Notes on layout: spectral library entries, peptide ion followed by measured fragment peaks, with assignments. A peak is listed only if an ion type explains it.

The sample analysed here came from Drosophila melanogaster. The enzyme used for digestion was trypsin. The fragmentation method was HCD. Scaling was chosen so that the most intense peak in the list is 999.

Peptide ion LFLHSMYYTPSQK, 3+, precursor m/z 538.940
101.072 125 immonium Q
104.054 354 immonium M
110.072 358 immonium H
120.082 388 immonium F
129.103 217 y1-H2O
130.087 81 y1-NH3
136.076 999 immonium Y
147.114 213 y1
216.099 54 SQ internal
225.099 64 HS internal
230.133 82 y4++
233.166 239 a2
237.124 52 YT-CO internal
251.151 160 LH internal
257.162 82 y2-H2O
258.146 149 y2-NH3
261.161 70 b2
265.120 51 YT internal
275.172 81 y2
295.141 103 PSQ-H2O internal
313.152 69 PSQ internal
362.205 222 y3
398.220 82 FLH internal
441.248 85 y4-H2O
459.258 839 y4
560.306 271 y5
580.326 57 b5-H2O
598.339 68 b5
711.369 77 b6-H2O
723.368 125 y6
729.378 168 b6
864.444 74 a7
886.433 69 y7
892.444 238 b7
1055.509 61 b8
1104.511 111 y9
Assignment confidence: 99%

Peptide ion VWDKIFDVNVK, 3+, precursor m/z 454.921
120.081 577 immonium F
129.103 999 y1-H2O
130.087 181 y1-NH3
147.113 300 y1
159.092 331 immonium W
258.161 171 a2
357.214 116 DKI internal
360.227 89 y3
459.294 259 y4
543.295 118 WDKI internal
574.322 182 y5
721.393 817 y6
834.478 500 y7
1077.597 170 y9
Assignment confidence: 98%

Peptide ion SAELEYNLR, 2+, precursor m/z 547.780
102.056 262 immonium E
131.082 855 a2
136.076 289 immonium Y
158.093 80 y1-NH3
159.077 909 b2
173.093 65 AE-CO internal
175.120 356 y1
201.088 116 AE internal
215.140 212 EL-CO internal
225.124 81 EL-H2O internal
228.135 65 NL internal
243.135 127 EL internal
270.109 60 b3-H2O
271.177 63 y2-NH3
288.120 433 b3
288.204 296 y2
385.220 63 y3-NH3
402.247 242 y3
565.312 825 y4
676.344 117 y5-H2O
694.355 999 y5
807.440 911 y6
918.472 158 y7-H2O
936.483 495 y7
Assignment confidence: 99%